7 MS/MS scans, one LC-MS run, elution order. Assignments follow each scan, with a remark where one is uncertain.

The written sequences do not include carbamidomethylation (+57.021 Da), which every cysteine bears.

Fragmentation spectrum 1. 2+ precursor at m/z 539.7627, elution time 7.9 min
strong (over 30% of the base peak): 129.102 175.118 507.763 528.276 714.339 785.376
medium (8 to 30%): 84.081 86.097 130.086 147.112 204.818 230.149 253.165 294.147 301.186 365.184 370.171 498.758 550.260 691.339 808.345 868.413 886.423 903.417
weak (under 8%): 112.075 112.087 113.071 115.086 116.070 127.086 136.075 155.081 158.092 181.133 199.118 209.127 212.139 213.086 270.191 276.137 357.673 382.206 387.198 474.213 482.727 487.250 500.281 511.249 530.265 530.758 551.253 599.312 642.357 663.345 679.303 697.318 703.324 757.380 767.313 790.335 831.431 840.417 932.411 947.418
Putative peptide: [Acetyl]-RLTDADAM[Oxidation]K (confidence 0.65) or other (confidence 0.35)
Peaks accounted for: {"y1": 147.112, "y2": 294.147, "y3": 365.184, "y5": 551.253, "b1": 199.118, "b4": 528.276, "b5": 599.312, "b6": 714.339, "b6++": 357.673, "b7": 785.376, "b8": 932.411, "y1-H2O": 129.102, "y1-NH3": 130.086, "y2-CH4SO": 230.149, "y2-H2O": 276.137, "y3-CH4SO": 301.186, "y5-CH4SO": 487.250, "y7-CH4SO": 703.324, "b4-NH3": 511.249, "b6-NH3": 697.318, "b8-CH4SO": 868.413, "a4": 500.281, "a7": 757.380, "parent-CH4SO++": 507.763, "parent-H2O++": 530.758, "Imm-K-NH3": 84.081, "Imm-L/I": 86.097, "Imm-R-NH3": 112.087}

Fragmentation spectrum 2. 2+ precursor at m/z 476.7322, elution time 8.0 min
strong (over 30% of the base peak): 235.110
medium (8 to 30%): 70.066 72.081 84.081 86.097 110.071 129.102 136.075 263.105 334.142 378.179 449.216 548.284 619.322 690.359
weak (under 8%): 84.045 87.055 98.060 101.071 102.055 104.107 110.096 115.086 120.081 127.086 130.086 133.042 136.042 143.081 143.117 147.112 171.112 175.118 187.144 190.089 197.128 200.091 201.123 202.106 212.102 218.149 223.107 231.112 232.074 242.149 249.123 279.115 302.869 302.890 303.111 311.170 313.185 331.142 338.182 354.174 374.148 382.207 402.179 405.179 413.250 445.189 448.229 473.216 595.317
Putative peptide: M[Dioxidation]VAAVACAK (confidence 0.85) or other (confidence 0.15)
Molecular formula: C38H69N11O13S2
Protein match: Methylcrotonoyl-CoA carboxylase beta chain, mitochondrial (Mccc2, Q3ULD5)
Position in protein: 425-433
Protein's organism: Mus musculus
Peaks accounted for: {"y1": 147.112, "y2": 218.149, "y3": 378.179, "y4": 449.216, "y5": 548.284, "y6": 619.322, "y7": 690.359, "b2": 263.105, "b3": 334.142, "b4": 405.179, "y1-H2O": 129.102, "y1-NH3": 130.086, "y2-NH3": 201.123, "a1": 136.042, "a2": 235.110, "internal AA-CO": 115.086, "internal AA": 143.081, "internal VA-CO": 143.117, "internal VA": 171.112, "internal AC": 232.074, "internal VAA": 242.149, "internal ACA": 303.111, "internal AAVA": 313.185, "internal VAC": 331.142, "internal AVAC": 402.179, "Imm-V": 72.081, "Imm-K-NH3": 84.081, "Imm-C(cam)": 133.042}

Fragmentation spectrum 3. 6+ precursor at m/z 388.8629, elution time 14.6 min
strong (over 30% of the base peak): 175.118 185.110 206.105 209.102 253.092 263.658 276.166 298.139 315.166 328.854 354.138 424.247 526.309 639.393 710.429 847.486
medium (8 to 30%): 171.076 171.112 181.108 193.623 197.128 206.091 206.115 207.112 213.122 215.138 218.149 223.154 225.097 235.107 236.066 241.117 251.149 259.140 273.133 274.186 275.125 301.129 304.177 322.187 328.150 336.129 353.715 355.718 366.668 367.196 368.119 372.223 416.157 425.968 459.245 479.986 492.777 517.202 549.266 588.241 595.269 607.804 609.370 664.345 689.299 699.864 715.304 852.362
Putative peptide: [Acetyl]-KSGVTDHYALDDHHALHLTR (confidence 0.90)
Molecular formula: C101H154N32O32
Protein match: Methylcrotonoyl-CoA carboxylase beta chain, mitochondrial (Mccc2, Q3ULD5)
Position in protein: 269-288
Protein's organism: Mus musculus
Peaks accounted for: {"y1": 175.118, "y2": 276.166, "y4": 526.309, "y4++": 263.658, "y5": 639.393, "y6": 710.429, "y6++": 355.718, "y7": 847.486, "y7++": 424.247, "y8++": 492.777, "y8+++": 328.854, "y9+++": 367.196, "y10++": 607.804, "y11++": 664.345, "y12++": 699.864, "b1": 171.112, "b3": 315.166, "y2-NH3": 259.140, "y3-NH3": 372.223, "b2-NH3": 241.117, "b3-NH3": 298.139, "b10-NH3++": 549.266, "internal HA-CO": 181.108, "internal LT-H2O": 197.128, "internal YA-CO": 207.112, "internal HA": 209.102, "internal LT": 215.138, "internal LH-CO": 223.154, "internal DH-CO": 225.097, "internal YA": 235.107, "internal LH": 251.149, "internal DH": 253.092, "internal HY-CO": 273.133, "internal HH": 275.125, "internal HY": 301.129, "internal HAL": 322.187, "internal TDH-H2O": 336.129, "internal TDH": 354.138, "internal DDH": 368.119, "internal DHY": 416.157, "internal HHAL": 459.245, "internal TDHY": 517.202}

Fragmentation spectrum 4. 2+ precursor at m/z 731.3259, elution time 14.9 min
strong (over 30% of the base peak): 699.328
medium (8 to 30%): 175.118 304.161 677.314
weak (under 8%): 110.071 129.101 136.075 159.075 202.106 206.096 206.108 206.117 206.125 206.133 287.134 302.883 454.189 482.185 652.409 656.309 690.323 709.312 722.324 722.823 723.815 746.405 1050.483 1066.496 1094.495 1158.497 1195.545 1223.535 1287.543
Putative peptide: TGTAEM[Oxidation]SSILEER with a sodium ion in place of a proton (+21.982 Da) (unlocalised) (confidence 0.40) or other (confidence 0.60)
Peaks accounted for: {"y1": 175.118, "y2": 304.161, "y6": 746.405, "b2": 159.075, "b5": 482.185, "b11": 1158.497, "b12": 1287.543, "y2-NH3": 287.134, "b11-CH4SO": 1094.495, "b12-CH4SO": 1223.535, "a5": 454.189, "parent-CH4SO++": 699.328, "parent-H2O++": 722.324, "parent-NH3++": 722.823}

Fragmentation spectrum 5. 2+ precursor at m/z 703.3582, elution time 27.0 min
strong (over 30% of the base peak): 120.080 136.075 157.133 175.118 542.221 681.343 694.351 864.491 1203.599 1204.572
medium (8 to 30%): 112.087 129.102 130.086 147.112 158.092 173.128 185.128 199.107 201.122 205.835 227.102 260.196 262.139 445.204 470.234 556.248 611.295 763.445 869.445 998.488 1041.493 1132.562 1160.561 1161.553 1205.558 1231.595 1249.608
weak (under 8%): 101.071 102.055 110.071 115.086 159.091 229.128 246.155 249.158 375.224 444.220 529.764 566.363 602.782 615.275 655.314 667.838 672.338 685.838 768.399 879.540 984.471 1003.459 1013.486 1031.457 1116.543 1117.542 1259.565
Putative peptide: ALYGDTLVTGFAR + a sodium ion in place of a proton (+21.982 Da) (site open) (confidence 0.90)
Protein match: Methylcrotonoyl-CoA carboxylase beta chain, mitochondrial (Mccc2, Q3ULD5)
Position in protein: 349-361
Protein's organism: Mus musculus
Peaks accounted for: {"y1": 175.118, "y2": 246.155, "y7": 763.445, "y8": 864.491, "y10++": 529.764, "y11++": 611.295, "y12++": 667.838, "b2": 185.128, "b5": 542.221, "b10": 1013.486, "b11": 1160.561, "b12": 1231.595, "y1-NH3": 158.092, "y2-NH3": 229.128, "y9-NH3": 984.471, "y10-NH3": 1041.493, "y11-NH3++": 602.782, "a2": 157.133, "a11": 1132.562, "a12": 1203.599, "parent-H2O++": 694.351, "internal VT-CO": 173.128, "internal VT": 201.122, "Imm-R-NH3": 112.087, "Imm-F": 120.080, "Imm-Y": 136.075}

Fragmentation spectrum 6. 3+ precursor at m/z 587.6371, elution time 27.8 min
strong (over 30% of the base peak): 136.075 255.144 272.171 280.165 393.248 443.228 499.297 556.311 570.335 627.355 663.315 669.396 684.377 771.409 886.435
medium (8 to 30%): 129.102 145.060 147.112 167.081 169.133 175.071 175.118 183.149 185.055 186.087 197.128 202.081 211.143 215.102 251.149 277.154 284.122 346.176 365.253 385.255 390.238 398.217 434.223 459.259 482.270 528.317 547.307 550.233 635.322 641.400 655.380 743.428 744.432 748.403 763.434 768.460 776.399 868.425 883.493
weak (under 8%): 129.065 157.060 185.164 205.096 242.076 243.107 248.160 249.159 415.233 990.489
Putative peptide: LP[Oxidation]CIYLVDSGGANLPR (confidence 0.55) or other (confidence 0.45)
Peaks accounted for: {"y1": 175.118, "y2": 272.171, "y3": 385.255, "y4": 499.297, "y5": 570.335, "y6": 627.355, "y7": 684.377, "y8": 771.409, "y9": 886.435, "b5": 663.315, "b6": 776.399, "b8": 990.489, "y2-NH3": 255.144, "y4-NH3": 482.270, "y5-NH3++": 277.154, "y9-H2O": 868.425, "a5": 635.322, "a6": 748.403, "internal GA": 129.065, "internal SG": 145.060, "internal LP-CO": 183.149, "internal AN": 186.087, "internal SGG": 202.081, "internal LP": 211.143, "internal VD": 215.102, "internal GAN": 243.107, "internal IYL": 390.238, "internal P[Oxidation]CIY": 550.233, "Imm-Y": 136.075}

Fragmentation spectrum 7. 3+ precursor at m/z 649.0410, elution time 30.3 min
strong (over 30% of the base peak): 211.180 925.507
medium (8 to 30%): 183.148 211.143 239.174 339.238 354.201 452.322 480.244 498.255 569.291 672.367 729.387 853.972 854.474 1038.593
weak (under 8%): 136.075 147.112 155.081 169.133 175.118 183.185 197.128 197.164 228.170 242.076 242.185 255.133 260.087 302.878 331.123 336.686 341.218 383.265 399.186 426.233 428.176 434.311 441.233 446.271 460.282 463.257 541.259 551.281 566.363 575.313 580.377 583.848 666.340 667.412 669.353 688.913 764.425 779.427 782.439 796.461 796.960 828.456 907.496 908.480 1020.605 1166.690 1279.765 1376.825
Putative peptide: [Delta:H(2)C(2)]-VLDSGAPIKIPVGPETLGR (confidence 0.90)
Protein match: ATP synthase F(1) complex catalytic subunit beta, mitochondrial (Atp5f1b, P56480)
Position in protein: 125-143
Protein's organism: Mus musculus
Peaks accounted for: {"y1": 175.118, "y4": 446.271, "y5": 575.313, "y6": 672.367, "y6++": 336.686, "y7": 729.387, "y8": 828.456, "y9": 925.507, "y9++": 463.257, "y10": 1038.593, "y11": 1166.690, "y11++": 583.848, "y12": 1279.765, "y13": 1376.825, "y13++": 688.913, "y16++": 796.461, "y17++": 853.972, "b2": 239.174, "b3": 354.201, "b4": 441.233, "b5": 498.255, "b6": 569.291, "b7": 666.340, "b8": 779.427, "b10": 1020.605, "y9-H2O": 907.496, "y9-NH3": 908.480, "b5-H2O": 480.244, "b6-H2O": 551.281, "a2": 211.180, "internal GP": 155.081, "internal PV-CO": 169.133, "internal PI-CO": 183.148, "internal PV": 197.128, "internal PI": 211.143, "internal DSG-H2O": 242.076, "internal IK": 242.185, "internal DSG": 260.087, "internal DSGA": 331.123, "internal PIK": 339.238, "internal PIKI": 452.322, "y16++ isotope": 796.960, "y17++ isotope": 854.474}

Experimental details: Taxonomy: Mus musculus. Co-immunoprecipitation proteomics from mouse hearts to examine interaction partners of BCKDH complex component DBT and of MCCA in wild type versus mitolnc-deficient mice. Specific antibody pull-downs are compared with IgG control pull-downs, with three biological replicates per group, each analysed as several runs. Sample details: genotype: wild type; treatment: anti-MCCA antibody pull-down. Proteolytic enzyme: trypsin. Data were collected with HCD fragmentation on Q Exactive.